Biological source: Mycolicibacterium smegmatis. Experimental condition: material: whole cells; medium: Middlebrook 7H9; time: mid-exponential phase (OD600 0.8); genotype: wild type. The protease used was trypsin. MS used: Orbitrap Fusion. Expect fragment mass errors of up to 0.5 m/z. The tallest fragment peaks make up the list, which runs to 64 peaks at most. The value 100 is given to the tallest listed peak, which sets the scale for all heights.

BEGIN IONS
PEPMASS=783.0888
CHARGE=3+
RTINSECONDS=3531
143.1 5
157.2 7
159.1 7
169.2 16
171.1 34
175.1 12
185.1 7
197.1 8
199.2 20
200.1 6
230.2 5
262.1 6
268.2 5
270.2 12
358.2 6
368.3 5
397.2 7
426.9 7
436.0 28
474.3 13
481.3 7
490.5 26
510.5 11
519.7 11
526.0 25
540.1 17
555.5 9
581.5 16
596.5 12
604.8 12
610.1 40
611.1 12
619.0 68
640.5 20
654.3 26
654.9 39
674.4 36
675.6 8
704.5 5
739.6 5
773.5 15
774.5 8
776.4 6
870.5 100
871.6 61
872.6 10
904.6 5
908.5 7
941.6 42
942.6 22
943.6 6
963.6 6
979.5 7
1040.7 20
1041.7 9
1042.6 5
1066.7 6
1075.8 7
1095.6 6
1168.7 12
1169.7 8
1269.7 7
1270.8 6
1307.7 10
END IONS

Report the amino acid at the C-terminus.
Arginine, R.

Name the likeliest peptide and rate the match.
VVAFSHHSNVTGAVAPVAELVSR (prob. 99%)

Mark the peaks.
870.5: y8 | 619.0: b12(2+) | 871.6: y8 M+1 | 941.6: y9 | 674.4: y6 | 171.1: a2 | 436.0: y8(2+) | 490.5: b9(2+) | 654.3: b13(2+) | 526.0: b16(3+) | 942.6: y9 M+1 | 1040.7: y10 | 199.2: b2 | 540.1: b10(2+) | 581.5: b11-H2O(2+) | 773.5: y7 | 474.3: y4 | 175.1: y1 | 270.2: b3 | 1168.7: y12 | 1307.7: b13 | 1041.7: y10 M+1 | 1169.7: y12 M+1 | 774.5: y7 M+1 | 1269.7: y13 | 979.5: b9 | 157.2: y1-H2O | 1270.8: y13 M+1 | 262.1: y2 | 739.6: b15(2+)

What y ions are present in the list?
y1, y2, y4, y6, y7, y8, y9, y10, y12 and y13.